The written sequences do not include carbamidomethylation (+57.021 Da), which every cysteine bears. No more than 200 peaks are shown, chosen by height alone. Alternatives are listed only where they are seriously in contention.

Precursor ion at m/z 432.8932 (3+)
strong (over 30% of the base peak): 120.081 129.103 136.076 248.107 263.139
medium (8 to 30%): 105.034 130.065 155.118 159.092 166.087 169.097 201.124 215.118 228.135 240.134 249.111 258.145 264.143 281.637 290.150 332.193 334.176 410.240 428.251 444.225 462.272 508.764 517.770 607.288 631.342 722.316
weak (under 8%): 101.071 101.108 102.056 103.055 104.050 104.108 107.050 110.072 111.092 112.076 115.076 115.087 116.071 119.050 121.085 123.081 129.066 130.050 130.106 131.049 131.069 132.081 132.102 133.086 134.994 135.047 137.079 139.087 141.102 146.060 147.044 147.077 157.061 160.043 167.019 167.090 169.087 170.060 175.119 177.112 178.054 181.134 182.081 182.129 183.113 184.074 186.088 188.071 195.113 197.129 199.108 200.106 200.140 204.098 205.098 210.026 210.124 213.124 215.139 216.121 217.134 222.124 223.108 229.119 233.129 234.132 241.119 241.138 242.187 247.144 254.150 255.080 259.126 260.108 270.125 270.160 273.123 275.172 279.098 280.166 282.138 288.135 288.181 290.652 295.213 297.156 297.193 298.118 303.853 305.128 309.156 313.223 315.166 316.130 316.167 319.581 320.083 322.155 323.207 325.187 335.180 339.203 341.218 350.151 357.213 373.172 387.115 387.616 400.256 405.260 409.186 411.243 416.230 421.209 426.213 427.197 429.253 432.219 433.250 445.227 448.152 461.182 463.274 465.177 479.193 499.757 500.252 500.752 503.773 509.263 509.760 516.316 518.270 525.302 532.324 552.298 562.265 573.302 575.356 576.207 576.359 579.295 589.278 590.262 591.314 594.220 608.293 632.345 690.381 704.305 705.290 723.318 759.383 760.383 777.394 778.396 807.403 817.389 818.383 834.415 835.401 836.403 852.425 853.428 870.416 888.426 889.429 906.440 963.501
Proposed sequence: KEWYDIKAPF
How sure: 0.99
Alternatives: none close
Chemical formula: C64H89N13O16
Calculated monoisotopic mass: 1295.6550 Da
Error: +2.1 ppm
Explained intensity: 51%
Cleavages seen: 8 of 9
Peptide ends: one end was not made by the enzyme
Peak annotations: 101.11 [a1] | 102.06 [imm E] | 120.08 [imm F] | 121.09 [imm F isotope] | 136.08 [imm Y] | 137.08 [imm Y isotope] | 141.10 [internal AP-CO] | 159.09 [imm W] | 166.09 [y1] | 167.09 [y1 isotope] | 169.10 [internal AP] | 200.14 [internal KA] | 201.12 [internal DI-CO] | 229.12 [internal DI] | 240.13 [b2-H2O] | 241.12 [b2-NH3] | 241.14 [b2-H2O isotope] | 242.19 [internal IK] | 258.15 [b2] | 263.14 [y2] | 264.14 [y2 isotope] | 279.10 [internal YD] | 288.14 [internal EW-CO] | 288.18 [y5 2+] | 297.19 [internal KAP] | 298.12 [internal EW-H2O] | 313.22 [internal IKA] | 316.13 [internal EW] | 316.17 [y3-H2O] | 322.16 [internal WY-CO] | 334.18 [y3] | 335.18 [y3 isotope] | 350.15 [internal WY] | 357.21 [internal DIK] | 416.23 [a3] | 426.21 [b3-H2O] | 427.20 [b3-NH3] | 428.25 [internal DIKA] | 429.25 [internal DIKA isotope] | 444.23 [b3] | 445.23 [b3 isotope] | 461.18 [internal EWY-H2O] | 462.27 [y4] | 463.27 [y4 isotope] | 465.18 [internal WYD] | 479.19 [internal EWY] | 508.76 [b8-H2O 2+] | 509.26 [b8-H2O 2+ isotope] | 509.76 [b8-H2O 2+ 2nd isotope] | 517.77 [b8 2+] | 518.27 [b8 2+ isotope] | 575.36 [y5] | 576.36 [y5 isotope] | 579.30 [a4] | 589.28 [b4-H2O] | 590.26 [b4-NH3] | 594.22 [internal EWYD] | 607.29 [b4] | 608.29 [b4 isotope] | 690.38 [y6] | 704.31 [b5-H2O] | 705.29 [b5-NH3] | 722.32 [b5] | 723.32 [b5 isotope] | 807.40 [a6] | 817.39 [b6-H2O] | 835.40 [b6] | 836.40 [b6 isotope] | 963.50 [b7]

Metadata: Taxon: Macrostomum lignano. Sample conditions: strain: DV1; material: tail tissue; extract: deglycosylated. Proteins were digested with Lys-N. Mass spectrometer: Q Exactive. Fragmentation method: HCD.